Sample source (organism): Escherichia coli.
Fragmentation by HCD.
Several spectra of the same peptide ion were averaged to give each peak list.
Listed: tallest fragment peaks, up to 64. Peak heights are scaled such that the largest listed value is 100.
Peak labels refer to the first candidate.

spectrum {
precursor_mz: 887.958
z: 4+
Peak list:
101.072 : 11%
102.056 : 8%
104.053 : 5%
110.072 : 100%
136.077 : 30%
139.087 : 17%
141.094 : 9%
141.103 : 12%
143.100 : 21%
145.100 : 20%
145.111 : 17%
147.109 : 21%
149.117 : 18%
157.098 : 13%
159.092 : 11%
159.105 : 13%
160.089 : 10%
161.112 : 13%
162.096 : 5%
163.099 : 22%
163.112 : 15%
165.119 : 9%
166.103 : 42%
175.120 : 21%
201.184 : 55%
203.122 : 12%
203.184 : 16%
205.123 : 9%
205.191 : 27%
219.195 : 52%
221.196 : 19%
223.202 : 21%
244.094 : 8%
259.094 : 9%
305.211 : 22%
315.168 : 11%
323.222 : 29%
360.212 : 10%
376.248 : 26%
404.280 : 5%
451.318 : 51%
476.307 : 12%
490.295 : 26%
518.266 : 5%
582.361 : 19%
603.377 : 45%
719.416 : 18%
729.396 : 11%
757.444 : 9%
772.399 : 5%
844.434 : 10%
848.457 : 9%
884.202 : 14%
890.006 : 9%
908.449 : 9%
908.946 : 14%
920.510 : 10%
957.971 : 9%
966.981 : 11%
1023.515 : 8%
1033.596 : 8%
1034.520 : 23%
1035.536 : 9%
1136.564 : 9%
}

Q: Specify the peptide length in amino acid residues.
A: The peptide is 27 residues long.

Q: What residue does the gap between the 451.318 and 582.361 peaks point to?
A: The peaks are 131.043 apart, matching methionine (M) with residue mass 131.040.

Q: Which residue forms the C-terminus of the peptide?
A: K, that is, lysine.

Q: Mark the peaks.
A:
imm Q 101.072
imm E 102.056
imm M 104.053
imm H 110.072
imm Y 136.077
tag ion 305.211
y(3)^2+ 360.212
b(1) 376.248
y(1) 451.318
b(2) 490.295
y(2) 582.361
b(3) 603.377
y(3) 719.416
b(5) 757.444
y(4) 848.457
b(15)-18^2+ 908.449
b(15)-18^2+ isotope 908.946
b(6) 920.510
b(16)-18^2+ 957.971
b(16)^2+ 966.981
b(17)^2+ 1023.515
b(7) 1033.596
y(6) 1034.520
y(6) isotope 1035.536

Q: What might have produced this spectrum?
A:
1) [iTRAQ8plex]-ANLPGYLGNC[Carbamidomethyl]HSSGTVILDQLGEEHMK[iTRAQ8plex]: near certain

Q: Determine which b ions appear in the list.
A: b1, b2, b3, b5, b6, b7, b16 and b17.